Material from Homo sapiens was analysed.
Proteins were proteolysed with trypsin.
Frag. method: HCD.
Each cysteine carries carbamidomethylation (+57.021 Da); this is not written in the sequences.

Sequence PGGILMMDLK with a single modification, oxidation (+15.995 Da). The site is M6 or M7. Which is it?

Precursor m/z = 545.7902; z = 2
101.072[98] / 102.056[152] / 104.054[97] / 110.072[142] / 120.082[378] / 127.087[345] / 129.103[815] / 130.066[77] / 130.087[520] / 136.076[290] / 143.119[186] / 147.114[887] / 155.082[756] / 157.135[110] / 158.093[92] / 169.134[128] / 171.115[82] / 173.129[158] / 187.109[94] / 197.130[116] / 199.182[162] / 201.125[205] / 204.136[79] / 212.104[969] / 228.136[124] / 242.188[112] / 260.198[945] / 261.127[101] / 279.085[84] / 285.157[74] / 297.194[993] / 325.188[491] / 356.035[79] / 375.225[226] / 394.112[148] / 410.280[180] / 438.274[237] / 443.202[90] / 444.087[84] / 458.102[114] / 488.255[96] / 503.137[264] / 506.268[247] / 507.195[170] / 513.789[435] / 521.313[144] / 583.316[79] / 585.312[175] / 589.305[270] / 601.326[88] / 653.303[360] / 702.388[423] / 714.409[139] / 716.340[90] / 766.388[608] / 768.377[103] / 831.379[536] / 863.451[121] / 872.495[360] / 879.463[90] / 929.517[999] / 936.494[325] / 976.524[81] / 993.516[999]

M6, not M7, is consistent with y4 at 506.268 and b6 at 585.312. Answer: M6 (PGGILM(ox)MDLK).

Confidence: 0.98
Fragment matches:
104.05 → immonium M
127.09 → a2
129.10 → y1-H2O
130.09 → y1-NH3
143.12 → int GI-CO
147.11 → y1
155.08 → b2
171.12 → int GI
212.10 → b3
228.14 → int GGI
242.19 → y2-H2O
260.20 → y2
261.13 → int LM(ox)
279.09 → int M(ox)M
297.19 → a4
325.19 → b4
375.23 → y3
394.11 → int M(ox)MD
410.28 → a5
438.27 → b5
488.26 → y4-H2O
506.27 → y4
507.20 → int LM(ox)MD
513.79 → prec-CH4SO 2+
521.31 → b6-CH4SO
585.31 → b6
589.31 → y5-CH4SO
653.30 → y5
702.39 → y6-CH4SO
766.39 → y6
831.38 → b8
872.50 → y8-CH4SO
929.52 → y9-CH4SO
936.49 → y8
993.52 → y9